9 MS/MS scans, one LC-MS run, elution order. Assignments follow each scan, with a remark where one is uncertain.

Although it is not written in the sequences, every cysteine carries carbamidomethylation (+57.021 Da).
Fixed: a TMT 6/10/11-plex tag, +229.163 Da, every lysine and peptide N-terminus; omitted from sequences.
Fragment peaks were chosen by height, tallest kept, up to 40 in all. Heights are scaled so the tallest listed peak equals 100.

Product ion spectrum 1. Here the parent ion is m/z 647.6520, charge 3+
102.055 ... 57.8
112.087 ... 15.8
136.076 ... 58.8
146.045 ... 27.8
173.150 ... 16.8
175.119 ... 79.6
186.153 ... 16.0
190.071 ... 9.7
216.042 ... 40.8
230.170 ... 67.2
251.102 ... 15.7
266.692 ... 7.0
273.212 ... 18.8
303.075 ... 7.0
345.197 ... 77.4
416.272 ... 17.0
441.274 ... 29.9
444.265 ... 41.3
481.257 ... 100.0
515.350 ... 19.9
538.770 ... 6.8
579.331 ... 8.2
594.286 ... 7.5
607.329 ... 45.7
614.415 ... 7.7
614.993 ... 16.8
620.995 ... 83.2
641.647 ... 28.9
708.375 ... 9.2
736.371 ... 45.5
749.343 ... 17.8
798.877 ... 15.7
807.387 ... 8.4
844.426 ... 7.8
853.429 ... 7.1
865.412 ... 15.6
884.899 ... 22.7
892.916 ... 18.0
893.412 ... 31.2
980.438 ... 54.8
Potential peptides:
- DVYEEDSY[Phospho]VKR: 98%
Fragment matches:
102.055 ... 57.8 Imm-E
112.087 ... 15.8 Imm-R-NH3
136.076 ... 58.8 Imm-Y
146.045 ... 27.8 ?
173.150 ... 16.8 ?
175.119 ... 79.6 y1
186.153 ... 16.0 ?
190.071 ... 9.7 ?
216.042 ... 40.8 Imm-Y(ph)
230.170 ... 67.2 tag ion
251.102 ... 15.7 ?
266.692 ... 7.0 y2++
273.212 ... 18.8 ?
303.075 ... 7.0 ?
345.197 ... 77.4 b1
416.272 ... 17.0 a2
441.274 ... 29.9 ?
444.265 ... 41.3 b2
481.257 ... 100.0 y5++
515.350 ... 19.9 y2-NH3
538.770 ... 6.8 y6++
579.331 ... 8.2 a3
594.286 ... 7.5 y7-H2O++
607.329 ... 45.7 b3
614.415 ... 7.7 y3-NH3
614.993 ... 16.8 precursor-H3PO4+++
620.995 ... 83.2 ?
641.647 ... 28.9 precursor-H2O+++
708.375 ... 9.2 a4
736.371 ... 45.5 b4
749.343 ... 17.8 y9++
798.877 ... 15.7 y10++
807.387 ... 8.4 ?
844.426 ... 7.8 ?
853.429 ... 7.1 ?
865.412 ... 15.6 b5
884.899 ... 22.7 ?
892.916 ... 18.0 ?
893.412 ... 31.2 ?
980.438 ... 54.8 b6

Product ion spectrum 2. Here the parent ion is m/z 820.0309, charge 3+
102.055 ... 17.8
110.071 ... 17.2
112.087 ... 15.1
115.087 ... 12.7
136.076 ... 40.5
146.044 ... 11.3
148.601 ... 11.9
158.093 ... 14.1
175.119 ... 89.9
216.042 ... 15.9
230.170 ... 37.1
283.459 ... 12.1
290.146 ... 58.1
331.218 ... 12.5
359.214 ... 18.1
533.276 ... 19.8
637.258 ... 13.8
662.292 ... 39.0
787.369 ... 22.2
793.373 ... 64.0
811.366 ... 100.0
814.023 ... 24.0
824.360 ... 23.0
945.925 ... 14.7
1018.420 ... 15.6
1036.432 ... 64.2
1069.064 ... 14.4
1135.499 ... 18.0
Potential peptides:
- ESSYDIY[Phospho]RVPSSQSMEDR: 90%
Fragment matches:
102.055 ... 17.8 Imm-E
110.071 ... 17.2 ?
112.087 ... 15.1 Imm-R-NH3
115.087 ... 12.7 ?
136.076 ... 40.5 Imm-Y
146.044 ... 11.3 ?
148.601 ... 11.9 ?
158.093 ... 14.1 y1-NH3
175.119 ... 89.9 y1
216.042 ... 15.9 Imm-Y(ph)
230.170 ... 37.1 tag ion
283.459 ... 12.1 ?
290.146 ... 58.1 y2
331.218 ... 12.5 a1
359.214 ... 18.1 b1
533.276 ... 19.8 b3
637.258 ... 13.8 y5
662.292 ... 39.0 b8++
787.369 ... 22.2 precursor-H3PO4+++
793.373 ... 64.0 ?
811.366 ... 100.0 b5
814.023 ... 24.0 precursor-H2O+++
824.360 ... 23.0 y13++
945.925 ... 14.7 b14-H2O++
1018.420 ... 15.6 y9-H2O
1036.432 ... 64.2 y9
1069.064 ... 14.4 ?
1135.499 ... 18.0 y10

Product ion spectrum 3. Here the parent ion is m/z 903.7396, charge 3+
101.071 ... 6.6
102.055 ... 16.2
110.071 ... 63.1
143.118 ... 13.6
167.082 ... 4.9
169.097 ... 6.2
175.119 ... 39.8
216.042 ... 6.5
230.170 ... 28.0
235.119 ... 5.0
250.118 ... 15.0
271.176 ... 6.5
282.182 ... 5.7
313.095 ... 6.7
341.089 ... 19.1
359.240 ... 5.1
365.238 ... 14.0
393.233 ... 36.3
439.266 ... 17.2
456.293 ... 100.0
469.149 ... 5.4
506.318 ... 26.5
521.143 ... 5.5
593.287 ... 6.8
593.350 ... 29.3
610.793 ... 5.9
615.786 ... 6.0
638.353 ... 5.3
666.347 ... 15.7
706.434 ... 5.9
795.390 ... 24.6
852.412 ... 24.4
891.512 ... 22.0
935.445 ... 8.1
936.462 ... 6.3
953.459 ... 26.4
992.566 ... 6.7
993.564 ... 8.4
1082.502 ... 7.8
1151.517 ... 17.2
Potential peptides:
- YLCEGTES[Phospho]PY[Phospho]QTGQLHPAIR: 95%
Fragment matches:
101.071 ... 6.6 Imm-Q
102.055 ... 16.2 Imm-E
110.071 ... 63.1 Imm-H
143.118 ... 13.6 ?
167.082 ... 4.9 ?
169.097 ... 6.2 PA internal
175.119 ... 39.8 y1
216.042 ... 6.5 Imm-Y(ph)
230.170 ... 28.0 tag ion
235.119 ... 5.0 HP internal
250.118 ... 15.0 ?
271.176 ... 6.5 y2-NH3
282.182 ... 5.7 PAI internal
313.095 ... 6.7 PY[Phospho]-CO internal
341.089 ... 19.1 PY[Phospho] internal
359.240 ... 5.1 y3
365.238 ... 14.0 a1
393.233 ... 36.3 b1
439.266 ... 17.2 y4-NH3
456.293 ... 100.0 y4
469.149 ... 5.4 PY[Phospho]Q internal
506.318 ... 26.5 b2
521.143 ... 5.5 ?
593.287 ... 6.8 ?
593.350 ... 29.3 y5
610.793 ... 5.9 ?
615.786 ... 6.0 ?
638.353 ... 5.3 a3
666.347 ... 15.7 b3
706.434 ... 5.9 y6
795.390 ... 24.6 b4
852.412 ... 24.4 b5
891.512 ... 22.0 y8
935.445 ... 8.1 b6-H2O
936.462 ... 6.3 ?
953.459 ... 26.4 b6
992.566 ... 6.7 y9
993.564 ... 8.4 y9 iso1
1082.502 ... 7.8 b7
1151.517 ... 17.2 b8-H3PO4

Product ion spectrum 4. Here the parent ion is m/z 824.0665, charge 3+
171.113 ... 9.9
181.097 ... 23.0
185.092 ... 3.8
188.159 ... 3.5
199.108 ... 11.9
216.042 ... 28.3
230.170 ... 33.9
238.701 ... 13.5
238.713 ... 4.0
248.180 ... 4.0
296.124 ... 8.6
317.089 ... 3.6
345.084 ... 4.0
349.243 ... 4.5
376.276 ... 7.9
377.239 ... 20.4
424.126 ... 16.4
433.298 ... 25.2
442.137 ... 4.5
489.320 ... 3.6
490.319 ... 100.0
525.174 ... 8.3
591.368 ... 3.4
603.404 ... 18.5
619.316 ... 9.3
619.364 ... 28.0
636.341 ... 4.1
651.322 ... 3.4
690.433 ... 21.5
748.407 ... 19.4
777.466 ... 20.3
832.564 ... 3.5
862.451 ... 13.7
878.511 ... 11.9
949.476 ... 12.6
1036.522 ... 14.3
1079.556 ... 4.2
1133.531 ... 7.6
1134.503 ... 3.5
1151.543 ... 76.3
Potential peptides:
- FLEENSSDPTY[Phospho]TSSLGGK: 65%
- FLEENSSDPT[Phospho]YTSSLGGK: 35%
Fragment matches (best match):
171.113 ... 9.9 LG internal
181.097 ... 23.0 PT-H2O internal
185.092 ... 3.8 ?
188.159 ... 3.5 ?
199.108 ... 11.9 PT internal
216.042 ... 28.3 Imm-Y(ph)
230.170 ... 33.9 tag ion
238.701 ... 13.5 ?
238.713 ... 4.0 ?
248.180 ... 4.0 ?
296.124 ... 8.6 ?
317.089 ... 3.6 TY[Phospho]-CO internal
345.084 ... 4.0 TY[Phospho] internal
349.243 ... 4.5 a1
376.276 ... 7.9 y1
377.239 ... 20.4 b1
424.126 ... 16.4 PTY[Phospho]-H2O internal
433.298 ... 25.2 y2
442.137 ... 4.5 PTY[Phospho] internal
489.320 ... 3.6 ?
490.319 ... 100.0 b2
525.174 ... 8.3 ?
591.368 ... 3.4 a3
603.404 ... 18.5 y4
619.316 ... 9.3 ?
619.364 ... 28.0 b3
636.341 ... 4.1 ?
651.322 ... 3.4 y10-H2O++
690.433 ... 21.5 y5
748.407 ... 19.4 b4
777.466 ... 20.3 y6
832.564 ... 3.5 ?
862.451 ... 13.7 b5
878.511 ... 11.9 y7
949.476 ... 12.6 b6
1036.522 ... 14.3 b7
1079.556 ... 4.2 ?
1133.531 ... 7.6 b8-H2O
1134.503 ... 3.5 ?
1151.543 ... 76.3 b8

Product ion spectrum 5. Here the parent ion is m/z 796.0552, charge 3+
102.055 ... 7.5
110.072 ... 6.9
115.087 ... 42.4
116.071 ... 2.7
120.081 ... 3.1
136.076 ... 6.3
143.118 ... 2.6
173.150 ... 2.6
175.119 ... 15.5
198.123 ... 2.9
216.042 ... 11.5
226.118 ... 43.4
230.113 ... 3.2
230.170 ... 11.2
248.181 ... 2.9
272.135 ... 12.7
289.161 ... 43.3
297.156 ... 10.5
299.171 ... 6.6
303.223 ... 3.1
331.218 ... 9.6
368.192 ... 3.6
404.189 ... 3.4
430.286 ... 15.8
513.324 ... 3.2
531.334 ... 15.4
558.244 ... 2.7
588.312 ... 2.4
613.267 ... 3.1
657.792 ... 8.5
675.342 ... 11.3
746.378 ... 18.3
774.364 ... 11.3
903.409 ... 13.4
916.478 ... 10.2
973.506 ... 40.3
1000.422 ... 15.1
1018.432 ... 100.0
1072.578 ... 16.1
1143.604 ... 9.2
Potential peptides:
- TVTY[Phospho]EDPQAVGGLASALDNR: 99%
Fragment matches:
102.055 ... 7.5 Imm-E
110.072 ... 6.9 ?
115.087 ... 42.4 ?
116.071 ... 2.7 ?
120.081 ... 3.1 ?
136.076 ... 6.3 Imm-Y
143.118 ... 2.6 ?
173.150 ... 2.6 ?
175.119 ... 15.5 y1
198.123 ... 2.9 PQ-CO internal
216.042 ... 11.5 Imm-Y(ph)
226.118 ... 43.4 PQ internal
230.113 ... 3.2 ASA internal
230.170 ... 11.2 tag ion
248.181 ... 2.9 ?
272.135 ... 12.7 y2-NH3
289.161 ... 43.3 y2
297.156 ... 10.5 PQA internal
299.171 ... 6.6 QAV internal
303.223 ... 3.1 a1
331.218 ... 9.6 b1
368.192 ... 3.6 ?
404.189 ... 3.4 y3
430.286 ... 15.8 b2
513.324 ... 3.2 b3-H2O
531.334 ... 15.4 b3
558.244 ... 2.7 ?
588.312 ... 2.4 y5
613.267 ... 3.1 ?
657.792 ... 8.5 ?
675.342 ... 11.3 y6
746.378 ... 18.3 y7
774.364 ... 11.3 b4
903.409 ... 13.4 b5
916.478 ... 10.2 y9
973.506 ... 40.3 y10
1000.422 ... 15.1 b6-H2O
1018.432 ... 100.0 b6
1072.578 ... 16.1 y11
1143.604 ... 9.2 y12

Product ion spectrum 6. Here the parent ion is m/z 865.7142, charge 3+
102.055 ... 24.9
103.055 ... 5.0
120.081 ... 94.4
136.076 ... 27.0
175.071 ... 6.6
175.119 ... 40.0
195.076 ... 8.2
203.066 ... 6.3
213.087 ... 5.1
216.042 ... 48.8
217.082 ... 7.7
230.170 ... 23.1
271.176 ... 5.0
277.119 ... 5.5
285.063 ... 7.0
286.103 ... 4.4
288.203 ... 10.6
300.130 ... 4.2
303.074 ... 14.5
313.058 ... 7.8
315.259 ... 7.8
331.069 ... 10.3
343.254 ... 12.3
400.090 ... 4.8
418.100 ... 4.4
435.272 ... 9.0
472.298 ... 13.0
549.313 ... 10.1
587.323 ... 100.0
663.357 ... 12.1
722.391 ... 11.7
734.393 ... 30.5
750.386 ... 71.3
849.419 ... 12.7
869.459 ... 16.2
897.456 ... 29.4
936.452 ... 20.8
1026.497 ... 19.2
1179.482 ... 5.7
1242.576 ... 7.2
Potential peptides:
- LEDYFETDSSY[Phospho]SDANNFIR: 85%
- LEDYFETDSS[Phospho]YSDANNFIR: 5%
- LEDYFETDS[Phospho]SYSDANNFIR: 5%
Fragment matches (best match):
102.055 ... 24.9 Imm-E
103.055 ... 5.0 ?
120.081 ... 94.4 Imm-F
136.076 ... 27.0 Imm-Y
175.071 ... 6.6 SS internal
175.119 ... 40.0 y1
195.076 ... 8.2 ?
203.066 ... 6.3 DS internal
213.087 ... 5.1 ?
216.042 ... 48.8 Imm-Y(ph)
217.082 ... 7.7 TD internal
230.170 ... 23.1 tag ion
271.176 ... 5.0 y2-NH3
277.119 ... 5.5 FE internal
285.063 ... 7.0 ?
286.103 ... 4.4 ?
288.203 ... 10.6 y2
300.130 ... 4.2 ANN internal
303.074 ... 14.5 SY[Phospho]-CO internal
313.058 ... 7.8 SY[Phospho]-H2O internal
315.259 ... 7.8 a1
331.069 ... 10.3 SY[Phospho] internal
343.254 ... 12.3 b1
400.090 ... 4.8 SSY[Phospho]-H2O internal
418.100 ... 4.4 SSY[Phospho] internal
435.272 ... 9.0 y3
472.298 ... 13.0 b2
549.313 ... 10.1 y4
587.323 ... 100.0 b3
663.357 ... 12.1 y5
722.391 ... 11.7 a4
734.393 ... 30.5 y6
750.386 ... 71.3 b4
849.419 ... 12.7 y7
869.459 ... 16.2 a5
897.456 ... 29.4 b5
936.452 ... 20.8 y8
1026.497 ... 19.2 b6
1179.482 ... 5.7 y9
1242.576 ... 7.2 b8

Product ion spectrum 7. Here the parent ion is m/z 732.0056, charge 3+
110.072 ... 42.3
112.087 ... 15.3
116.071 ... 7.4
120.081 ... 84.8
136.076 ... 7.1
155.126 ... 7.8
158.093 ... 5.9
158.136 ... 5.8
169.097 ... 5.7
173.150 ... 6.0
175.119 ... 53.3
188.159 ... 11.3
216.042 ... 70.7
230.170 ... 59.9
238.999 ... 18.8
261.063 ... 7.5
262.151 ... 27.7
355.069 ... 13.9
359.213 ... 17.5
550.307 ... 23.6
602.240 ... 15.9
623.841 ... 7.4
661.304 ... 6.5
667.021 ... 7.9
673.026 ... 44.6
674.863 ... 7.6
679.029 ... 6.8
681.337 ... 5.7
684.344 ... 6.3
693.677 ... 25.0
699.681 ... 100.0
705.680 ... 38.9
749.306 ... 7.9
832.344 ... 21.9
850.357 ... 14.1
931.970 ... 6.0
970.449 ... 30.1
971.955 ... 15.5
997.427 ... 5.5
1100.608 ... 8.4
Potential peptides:
- EY[Phospho]FTFPASKS[Phospho]QDR: 55%
- EY[Phospho]FTFPAS[Phospho]KSQDR: 45%
Fragment matches (best match):
110.072 ... 42.3 ?
112.087 ... 15.3 Imm-R-NH3
116.071 ... 7.4 ?
120.081 ... 84.8 Imm-F
136.076 ... 7.1 Imm-Y
155.126 ... 7.8 ?
158.093 ... 5.9 y1-NH3
158.136 ... 5.8 ?
169.097 ... 5.7 ?
173.150 ... 6.0 ?
175.119 ... 53.3 y1
188.159 ... 11.3 ?
216.042 ... 70.7 Imm-Y(ph)
230.170 ... 59.9 tag ion
238.999 ... 18.8 ?
261.063 ... 7.5 ?
262.151 ... 27.7 ?
355.069 ... 13.9 ?
359.213 ... 17.5 b1
550.307 ... 23.6 y8-H3PO4++
602.240 ... 15.9 b2
623.841 ... 7.4 y9-H3PO4++
661.304 ... 6.5 ?
667.021 ... 7.9 ?
673.026 ... 44.6 ?
674.863 ... 7.6 ?
679.029 ... 6.8 ?
681.337 ... 5.7 ?
684.344 ... 6.3 ?
693.677 ... 25.0 ?
699.681 ... 100.0 ?
705.680 ... 38.9 ?
749.306 ... 7.9 b3
832.344 ... 21.9 b4-H2O
850.357 ... 14.1 b4
931.970 ... 6.0 ?
970.449 ... 30.1 ?
971.955 ... 15.5 ?
997.427 ... 5.5 b5
1100.608 ... 8.4 ?

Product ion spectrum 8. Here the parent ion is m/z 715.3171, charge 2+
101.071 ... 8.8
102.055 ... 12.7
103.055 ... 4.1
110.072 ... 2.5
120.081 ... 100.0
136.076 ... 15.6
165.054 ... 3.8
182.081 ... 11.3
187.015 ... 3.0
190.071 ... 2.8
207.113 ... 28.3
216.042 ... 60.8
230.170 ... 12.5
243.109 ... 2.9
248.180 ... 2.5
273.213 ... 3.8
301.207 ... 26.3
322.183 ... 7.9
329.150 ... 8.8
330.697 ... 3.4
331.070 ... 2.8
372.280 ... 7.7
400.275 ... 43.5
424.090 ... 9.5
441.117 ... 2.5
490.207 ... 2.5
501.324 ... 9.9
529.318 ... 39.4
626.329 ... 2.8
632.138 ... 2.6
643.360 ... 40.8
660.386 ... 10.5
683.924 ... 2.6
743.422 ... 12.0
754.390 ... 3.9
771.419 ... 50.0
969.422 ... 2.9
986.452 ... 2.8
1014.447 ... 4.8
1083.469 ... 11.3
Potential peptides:
- AVENQY[Phospho]SFY: 98%
Fragment matches:
101.071 ... 8.8 Imm-Q
102.055 ... 12.7 Imm-E
103.055 ... 4.1 ?
110.072 ... 2.5 ?
120.081 ... 100.0 Imm-F
136.076 ... 15.6 Imm-Y
165.054 ... 3.8 ?
182.081 ... 11.3 y1
187.015 ... 3.0 ?
190.071 ... 2.8 ?
207.113 ... 28.3 ?
216.042 ... 60.8 Imm-Y(ph)
230.170 ... 12.5 tag ion
243.109 ... 2.9 NQ internal
248.180 ... 2.5 ?
273.213 ... 3.8 a1
301.207 ... 26.3 b1
322.183 ... 7.9 ?
329.150 ... 8.8 y2
330.697 ... 3.4 ?
331.070 ... 2.8 Y[Phospho]S internal
372.280 ... 7.7 a2
400.275 ... 43.5 b2
424.090 ... 9.5 ?
441.117 ... 2.5 ?
490.207 ... 2.5 ?
501.324 ... 9.9 a3
529.318 ... 39.4 b3
626.329 ... 2.8 b4-NH3
632.138 ... 2.6 ?
643.360 ... 40.8 b4
660.386 ... 10.5 ?
683.924 ... 2.6 ?
743.422 ... 12.0 a5
754.390 ... 3.9 b5-NH3
771.419 ... 50.0 b5
969.422 ... 2.9 ?
986.452 ... 2.8 a6
1014.447 ... 4.8 b6
1083.469 ... 11.3 b7-H2O

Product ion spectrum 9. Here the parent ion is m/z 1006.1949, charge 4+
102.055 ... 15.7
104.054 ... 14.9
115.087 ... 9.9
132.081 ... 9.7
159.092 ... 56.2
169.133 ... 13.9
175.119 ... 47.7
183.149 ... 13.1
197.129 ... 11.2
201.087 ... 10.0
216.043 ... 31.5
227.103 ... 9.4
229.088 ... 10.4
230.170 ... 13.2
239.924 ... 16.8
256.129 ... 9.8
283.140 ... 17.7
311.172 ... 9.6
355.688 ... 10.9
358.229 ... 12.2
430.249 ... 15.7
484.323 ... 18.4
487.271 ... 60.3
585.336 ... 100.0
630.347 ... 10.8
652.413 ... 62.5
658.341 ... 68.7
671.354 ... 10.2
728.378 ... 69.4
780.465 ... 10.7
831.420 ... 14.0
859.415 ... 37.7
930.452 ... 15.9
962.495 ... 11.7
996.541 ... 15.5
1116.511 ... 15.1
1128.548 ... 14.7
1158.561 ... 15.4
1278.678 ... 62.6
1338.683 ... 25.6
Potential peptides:
- QEPSGMAEGAT[Phospho]TTDVDAGSLSY[Phospho]WPGQSEQPAPVLR: 15%
- QEPSGMAEGATTTDVDAGS[Phospho]LSY[Phospho]WPGQSEQPAPVLR: 10%
- QEPSGMAEGATTTDVDAGSLS[Phospho]Y[Phospho]WPGQSEQPAPVLR: 10%
- QEPSGMAEGATTT[Phospho]DVDAGSLSY[Phospho]WPGQSEQPAPVLR: 10%
Fragment matches (best match):
102.055 ... 15.7 Imm-E
104.054 ... 14.9 Imm-M
115.087 ... 9.9 ?
132.081 ... 9.7 ?
159.092 ... 56.2 Imm-W
169.133 ... 13.9 PV-CO internal
175.119 ... 47.7 y1
183.149 ... 13.1 ?
197.129 ... 11.2 PV internal
201.087 ... 10.0 AE internal
216.043 ... 31.5 Imm-Y(ph)
227.103 ... 9.4 EP internal
229.088 ... 10.4 ?
230.170 ... 13.2 tag ion
239.924 ... 16.8 ?
256.129 ... 9.8 ?
283.140 ... 17.7 PGQ internal
311.172 ... 9.6 ?
355.688 ... 10.9 ?
358.229 ... 12.2 b1
430.249 ... 15.7 ?
484.323 ... 18.4 y4
487.271 ... 60.3 b2
585.336 ... 100.0 ?
630.347 ... 10.8 ?
652.413 ... 62.5 y6
658.341 ... 68.7 ?
671.354 ... 10.2 b4
728.378 ... 69.4 b5
780.465 ... 10.7 y7
831.420 ... 14.0 a6
859.415 ... 37.7 b6
930.452 ... 15.9 b7
962.495 ... 11.7 ?
996.541 ... 15.5 y9
1116.511 ... 15.1 b9
1128.548 ... 14.7 ?
1158.561 ... 15.4 ?
1278.678 ... 62.6 y12
1338.683 ... 25.6 ?

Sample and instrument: Material from Homo sapiens was analysed. The study examines tyrosine kinase signaling networks downstream of HER2 inhibition in HER2-positive breast cancer cells, using a HER2-targeting DARPin, to look for a common adaptive response program. Phosphotyrosine peptides were enriched and quantified label-free by LC-MS. Sample details: material: epithelial cells; health: HER2-positive breast cancer; extract: phosphotyrosine immunoprecipitation and IMAC phosphopeptide enrichment. The protease used was trypsin. Run on Q Exactive, fragmented with HCD.